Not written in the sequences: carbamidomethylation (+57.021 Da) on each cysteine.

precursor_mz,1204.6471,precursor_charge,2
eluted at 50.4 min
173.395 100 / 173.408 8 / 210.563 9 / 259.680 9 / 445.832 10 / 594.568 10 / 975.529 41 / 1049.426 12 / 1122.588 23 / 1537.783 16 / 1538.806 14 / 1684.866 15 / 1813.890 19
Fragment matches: 975.53 [y8], 1122.59 [y9 +F], 1537.78 [y13], 1684.87 [y14 +F], 1813.89 [y15 +E]
Interpretation: VLTPAIEFTSNLFPYLVQAER
How sure: 0.90
Formula: C113H174N26O32 | Theoretical neutral mass: 2407.2787 Da | Precursor error: +0.4 ppm | Backbone bonds with an ion: 5 of 20 | Protein match: Putative cysteine desulfurase (csd2, A0A0D8FWW1) | Position in protein: 97-117 | Organism: Ferrimicrobium acidiphilum

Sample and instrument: The sample was prepared from Ferrimicrobium acidiphilum DSM 19497. Peptides were produced with trypsin as the protease. Measured on Orbitrap Fusion (HCD).